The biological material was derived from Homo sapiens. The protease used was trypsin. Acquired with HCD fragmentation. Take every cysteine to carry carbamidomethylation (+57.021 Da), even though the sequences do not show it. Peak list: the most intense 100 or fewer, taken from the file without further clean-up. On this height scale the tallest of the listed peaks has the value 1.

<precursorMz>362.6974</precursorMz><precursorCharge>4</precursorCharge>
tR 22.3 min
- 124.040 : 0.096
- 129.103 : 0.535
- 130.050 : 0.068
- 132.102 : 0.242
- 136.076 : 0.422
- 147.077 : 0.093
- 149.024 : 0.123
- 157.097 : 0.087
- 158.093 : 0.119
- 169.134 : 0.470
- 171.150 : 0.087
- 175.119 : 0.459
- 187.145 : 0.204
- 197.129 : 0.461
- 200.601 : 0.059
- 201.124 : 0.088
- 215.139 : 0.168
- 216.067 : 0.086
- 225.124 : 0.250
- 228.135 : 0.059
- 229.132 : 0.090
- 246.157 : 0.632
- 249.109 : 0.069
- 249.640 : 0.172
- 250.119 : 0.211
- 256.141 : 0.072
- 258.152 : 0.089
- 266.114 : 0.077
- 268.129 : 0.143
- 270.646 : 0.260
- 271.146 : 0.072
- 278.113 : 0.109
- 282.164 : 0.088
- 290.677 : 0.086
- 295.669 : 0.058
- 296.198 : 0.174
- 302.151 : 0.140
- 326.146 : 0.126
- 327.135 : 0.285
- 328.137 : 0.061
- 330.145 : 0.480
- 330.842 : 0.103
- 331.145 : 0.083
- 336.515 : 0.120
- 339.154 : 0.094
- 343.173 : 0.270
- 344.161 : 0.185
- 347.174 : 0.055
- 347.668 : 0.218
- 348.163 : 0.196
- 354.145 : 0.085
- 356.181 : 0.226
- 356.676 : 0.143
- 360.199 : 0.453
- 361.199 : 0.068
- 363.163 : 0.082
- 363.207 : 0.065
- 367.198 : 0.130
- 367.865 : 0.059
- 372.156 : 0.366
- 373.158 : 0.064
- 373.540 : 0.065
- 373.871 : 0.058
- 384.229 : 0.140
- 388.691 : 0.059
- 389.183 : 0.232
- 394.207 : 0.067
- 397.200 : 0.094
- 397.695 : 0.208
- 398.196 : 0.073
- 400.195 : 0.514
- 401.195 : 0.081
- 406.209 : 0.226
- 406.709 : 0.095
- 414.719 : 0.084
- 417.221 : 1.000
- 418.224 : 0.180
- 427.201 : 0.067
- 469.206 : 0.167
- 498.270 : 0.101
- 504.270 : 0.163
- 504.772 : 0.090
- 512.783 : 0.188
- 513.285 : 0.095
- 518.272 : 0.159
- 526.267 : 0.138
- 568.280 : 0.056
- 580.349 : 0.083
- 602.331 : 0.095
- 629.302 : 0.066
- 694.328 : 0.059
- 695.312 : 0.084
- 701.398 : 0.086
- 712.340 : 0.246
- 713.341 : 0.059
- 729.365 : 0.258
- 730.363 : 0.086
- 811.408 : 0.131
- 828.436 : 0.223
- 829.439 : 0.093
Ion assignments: immonium Y (136.08); y1-17 (158.09); y1 (175.12); y4-17^2 (200.60); y2-17 (229.13); y2 (246.16); a2 (250.12); b2 (278.11); int(PVV) (296.20); y3-17 (343.17); y3 (360.20); y3+i (361.20); b3-17 (389.18); y4-17 (400.20); y4-17+i (401.20); b3 (406.21); y8-18^2 (414.72); y4 (417.22); y4+i (418.22); y10-18^2 (512.78); y10-18^2+i (513.29); y5 (518.27); b5 (602.33); b6 (701.40); y7-18 (729.37); y7-18+i (730.36); y8-18 (828.44); y8-18+i (829.44)
Best candidate: NYKPVVQTTGNAR 99%
Modified residues: none; Monoisotopic mass: 1446.7579 Da; Mass error: +1.8 ppm; Intensity explained: 40%; From protein: Neutral cholesterol ester hydrolase 1 (NCEH1, Q6PIU2); Protein positions: 299-311; Organism: Homo sapiens; Observed mass: 1446.760 Da